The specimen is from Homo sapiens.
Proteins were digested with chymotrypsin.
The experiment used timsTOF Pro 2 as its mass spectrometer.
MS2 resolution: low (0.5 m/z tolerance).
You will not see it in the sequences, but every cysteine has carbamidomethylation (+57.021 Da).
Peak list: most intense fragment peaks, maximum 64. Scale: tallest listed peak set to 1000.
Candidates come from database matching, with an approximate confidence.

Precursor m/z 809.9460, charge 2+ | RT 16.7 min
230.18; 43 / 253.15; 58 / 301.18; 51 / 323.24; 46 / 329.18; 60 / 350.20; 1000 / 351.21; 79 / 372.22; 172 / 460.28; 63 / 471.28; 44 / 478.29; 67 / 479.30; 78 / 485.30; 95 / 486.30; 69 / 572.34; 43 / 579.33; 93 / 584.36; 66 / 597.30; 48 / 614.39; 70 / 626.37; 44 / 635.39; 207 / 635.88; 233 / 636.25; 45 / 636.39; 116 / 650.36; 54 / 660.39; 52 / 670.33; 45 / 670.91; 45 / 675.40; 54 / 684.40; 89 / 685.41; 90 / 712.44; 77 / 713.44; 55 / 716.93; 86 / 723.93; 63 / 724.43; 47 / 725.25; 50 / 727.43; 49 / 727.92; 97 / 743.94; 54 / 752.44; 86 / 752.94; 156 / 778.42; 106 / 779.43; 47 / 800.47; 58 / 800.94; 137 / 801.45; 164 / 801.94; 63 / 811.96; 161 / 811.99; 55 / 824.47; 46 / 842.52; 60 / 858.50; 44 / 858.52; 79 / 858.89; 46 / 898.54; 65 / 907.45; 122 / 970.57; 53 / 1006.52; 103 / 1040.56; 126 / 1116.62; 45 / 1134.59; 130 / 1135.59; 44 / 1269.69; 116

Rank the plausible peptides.
1) DGKAIKVEQATKPSF	99%

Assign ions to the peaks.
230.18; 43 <none> / 253.15; 58 <y2> / 301.18; 51 <b3> / 323.24; 46 <none> / 329.18; 60 <none> / 350.20; 1000 <y3> / 351.21; 79 <y3 13C> / 372.22; 172 <b4> / 460.28; 63 <y4-H2O> / 471.28; 44 <none> / 478.29; 67 <y4> / 479.30; 78 <none> / 485.30; 95 <b5> / 486.30; 69 <none> / 572.34; 43 <none> / 579.33; 93 <y5> / 584.36; 66 <none> / 597.30; 48 <none> / 614.39; 70 <none> / 626.37; 44 <none> / 635.39; 207 <b12++> / 635.88; 233 <none> / 636.25; 45 <none> / 636.39; 116 <none> / 650.36; 54 <y6> / 660.39; 52 <none> / 670.33; 45 <none> / 670.91; 45 <none> / 675.40; 54 <none> / 684.40; 89 <none> / 685.41; 90 <none> / 712.44; 77 <b7> / 713.44; 55 <none> / 716.93; 86 <none> / 723.93; 63 <y13++> / 724.43; 47 <none> / 725.25; 50 <none> / 727.43; 49 <none> / 727.92; 97 <none> / 743.94; 54 <none> / 752.44; 86 <y14++> / 752.94; 156 <none> / 778.42; 106 <y7> / 779.43; 47 <y7 13C> / 800.47; 58 <none> / 800.94; 137 <precursor-H2O++> / 801.45; 164 <none> / 801.94; 63 <none> / 811.96; 161 <none> / 811.99; 55 <none> / 824.47; 46 <b8-NH3> / 842.52; 60 <none> / 858.50; 44 <none> / 858.52; 79 <none> / 858.89; 46 <none> / 898.54; 65 <none> / 907.45; 122 <y8> / 970.57; 53 <none> / 1006.52; 103 <y9> / 1040.56; 126 <b10> / 1116.62; 45 <y10-H2O> / 1134.59; 130 <y10> / 1135.59; 44 <y10 13C> / 1269.69; 116 <b12>

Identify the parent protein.
RNA-binding motif protein, X chromosome (RBMX, P38159), residues 75 to 89; it is shared, with other genes numbering 1.

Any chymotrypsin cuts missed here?
No, none.